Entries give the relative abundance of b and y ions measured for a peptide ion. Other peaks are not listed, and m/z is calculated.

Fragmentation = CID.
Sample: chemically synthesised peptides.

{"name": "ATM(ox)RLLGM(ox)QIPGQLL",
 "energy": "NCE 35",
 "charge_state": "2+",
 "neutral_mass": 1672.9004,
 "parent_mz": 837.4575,
 "MZ": [527.319, 574.302, 640.403, 702.397, 715.368, 759.418, 768.461, 771.910, 906.454, 972.518, 1034.512, 1085.602, 1147.596],
 "I": [619, 10, 30, 80, 160, 10, 10, 340, 20, 50, 40, 10, 999],
 "label": ["y5", "b10++", "y6", "b6", "b13++", "b7", "y7", "b14++", "b8", "y9", "b9", "y10", "b10"]}

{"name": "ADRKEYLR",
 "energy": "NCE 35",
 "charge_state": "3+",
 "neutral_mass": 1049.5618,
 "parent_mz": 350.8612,
 "MZ": [175.119, 187.071, 226.137, 236.137, 288.203, 300.659, 343.172, 382.190, 432.756, 438.732, 451.266, 471.267, 490.270, 580.309],
 "I": [388, 111, 55, 111, 388, 832, 55, 111, 610, 55, 999, 333, 999, 222],
 "label": ["y1", "b2", "y3++", "b4++", "y2", "b5++", "b3", "b6++", "y6++", "b7++", "y3", "b4", "y7++", "y4"]}

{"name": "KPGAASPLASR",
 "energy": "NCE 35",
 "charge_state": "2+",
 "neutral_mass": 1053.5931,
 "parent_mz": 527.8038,
 "MZ": [175.119, 226.155, 262.151, 333.188, 354.214, 361.713, 425.251, 446.272, 463.756, 512.283, 543.325, 630.357, 701.394, 722.420, 772.431, 793.457, 829.453, 880.489, 926.505],
 "I": [30, 220, 10, 20, 40, 50, 50, 10, 999, 50, 260, 250, 270, 20, 190, 30, 599, 30, 599],
 "label": ["y1", "b2", "y2", "y3", "b4", "b8++", "b5", "y4", "y10++", "b6", "y5", "y6", "y7", "b8", "y8", "b9", "y9", "b10", "y10"]}

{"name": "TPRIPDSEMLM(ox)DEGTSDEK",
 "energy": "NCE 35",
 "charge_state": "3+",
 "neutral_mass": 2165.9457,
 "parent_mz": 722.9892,
 "MZ": [276.155, 283.176, 318.645, 340.690, 355.209, 391.182, 440.680, 448.727, 468.293, 478.214, 514.247, 565.346, 570.740, 579.262, 636.284, 644.307, 680.373, 700.781, 701.821, 744.297, 765.326, 766.342, 767.405, 794.853, 801.811, 845.377, 850.337, 880.353, 888.893, 896.447, 906.879, 946.406, 984.930, 1010.927, 1027.388, 1033.456, 1140.473, 1271.513],
 "I": [110, 20, 30, 20, 20, 150, 30, 90, 130, 260, 480, 40, 999, 260, 739, 619, 120, 80, 959, 60, 190, 609, 280, 80, 20, 390, 100, 579, 110, 200, 40, 340, 70, 230, 789, 50, 260, 30],
 "label": ["y2", "b5++", "y6++", "b6++", "b3", "y3", "y8++", "b8++", "b4", "y4", "b9++", "b5", "y10++", "y5", "y6", "b11++", "b6", "y12++", "b12++", "y13++", "y7", "b13++", "b7", "b14++", "y14++", "b15++", "y15++", "y8", "b16++", "b8", "y16++", "b17++", "y17++", "b18++", "y9", "y18++", "y10", "y11"]}

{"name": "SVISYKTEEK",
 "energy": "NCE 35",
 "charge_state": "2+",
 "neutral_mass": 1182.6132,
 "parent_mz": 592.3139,
 "MZ": [187.108, 276.155, 300.192, 387.224, 399.206, 405.198, 442.722, 499.264, 506.246, 548.798, 550.287, 634.341, 678.382, 779.430, 797.404, 884.436, 908.472, 997.520, 1037.515],
 "I": [80, 140, 40, 40, 20, 10, 90, 999, 110, 40, 10, 120, 10, 40, 180, 490, 240, 270, 60],
 "label": ["b2", "y2", "b3", "b4", "y6++", "y3", "y7++", "y8++", "y4", "y9++", "b5", "y5", "b6", "b7", "y6", "y7", "b8", "y8", "b9"]}